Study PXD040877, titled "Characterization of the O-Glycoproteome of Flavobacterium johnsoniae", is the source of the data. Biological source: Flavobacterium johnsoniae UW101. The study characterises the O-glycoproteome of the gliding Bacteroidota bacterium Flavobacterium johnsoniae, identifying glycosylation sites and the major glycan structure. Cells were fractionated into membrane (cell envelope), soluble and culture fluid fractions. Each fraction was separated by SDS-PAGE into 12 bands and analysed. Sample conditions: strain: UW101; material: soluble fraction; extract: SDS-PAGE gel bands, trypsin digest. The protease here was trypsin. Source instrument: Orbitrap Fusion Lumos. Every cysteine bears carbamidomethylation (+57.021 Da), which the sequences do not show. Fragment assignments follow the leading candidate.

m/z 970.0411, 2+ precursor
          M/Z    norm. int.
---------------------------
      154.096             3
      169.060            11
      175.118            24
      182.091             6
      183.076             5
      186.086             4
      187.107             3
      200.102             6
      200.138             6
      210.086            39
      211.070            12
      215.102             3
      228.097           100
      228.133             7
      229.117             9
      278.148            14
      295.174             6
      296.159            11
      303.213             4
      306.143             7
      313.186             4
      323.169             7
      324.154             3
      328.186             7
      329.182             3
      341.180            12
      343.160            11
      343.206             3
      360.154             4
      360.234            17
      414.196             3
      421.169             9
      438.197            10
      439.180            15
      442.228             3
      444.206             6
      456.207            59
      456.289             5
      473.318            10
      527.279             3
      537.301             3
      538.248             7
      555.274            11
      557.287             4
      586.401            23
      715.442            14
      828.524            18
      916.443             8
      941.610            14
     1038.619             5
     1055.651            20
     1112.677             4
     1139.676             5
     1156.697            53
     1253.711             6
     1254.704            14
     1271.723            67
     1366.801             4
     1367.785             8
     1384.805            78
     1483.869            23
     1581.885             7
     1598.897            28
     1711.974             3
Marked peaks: 175.118 y(1); 187.107 int DV-CO; 200.102 a(2); 200.138 int NI-CO; 210.086 b(2)-H2O; 211.070 b(2)-NH3; 215.102 int DV; 228.097 b(2); 228.133 int NI; 229.117 int ID; 303.213 y(2); 313.186 a(3); 323.169 b(3)-H2O; 324.154 b(3)-NH3; 328.186 int IDV; 329.182 int TNL; 341.180 b(3); 343.160 int NID; 343.206 y(3)-NH3; 360.234 y(3); 438.197 b(4)-H2O; 439.180 b(4)-NH3; 442.228 int NIDV; 444.206 int LDTN; 456.207 b(4); 456.289 y(4)-NH3; 473.318 y(4); 527.279 a(5); 538.248 b(5)-NH3; 555.274 b(5); 586.401 y(5); 715.442 y(6); 828.524 y(7); 941.610 y(8); 1038.619 y(9)-NH3; 1055.651 y(9); 1139.676 y(10)-NH3; 1156.697 y(10); 1253.711 y(11)-H2O; 1254.704 y(11)-NH3; 1271.723 y(11); 1366.801 y(12)-H2O; 1367.785 y(12)-NH3; 1384.805 y(12); 1483.869 y(13); 1581.885 y(14)-NH3; 1598.897 y(14); 1711.974 y(15)
ID: [Acetyl]-ANIDVLDTNLLELLGKR
Probability: 0.25